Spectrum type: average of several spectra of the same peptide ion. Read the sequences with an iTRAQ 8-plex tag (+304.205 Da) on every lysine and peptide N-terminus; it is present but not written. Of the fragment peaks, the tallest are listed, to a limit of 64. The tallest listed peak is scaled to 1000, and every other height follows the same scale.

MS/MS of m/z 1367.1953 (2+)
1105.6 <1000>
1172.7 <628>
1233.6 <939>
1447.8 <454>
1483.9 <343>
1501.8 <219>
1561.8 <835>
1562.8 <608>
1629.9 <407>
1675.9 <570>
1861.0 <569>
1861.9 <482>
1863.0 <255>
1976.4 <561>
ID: FLGHNGEINTIQGNLNWMQSR
Probability: 0.90
Chemical formula: C112[13C]7H185N36[15N]O35S | Explained intensity: 70% | Bond coverage: 5 of 20 | Protein's organism: Arabidopsis thaliana | Order taken from the database: F1-N5, G6-I8, T10-I11, G13-R21
Fragment assignments:
y9: 1105.6
b8: 1172.7
y10: 1233.6
y12: 1447.8
y13: 1561.8
y13 13C: 1562.8
y16: 1861.0
y16 13C: 1861.9

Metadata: Sample from Arabidopsis thaliana. Fragmentation method: CID. Fragment masses are of low resolution, good to about 0.5 m/z.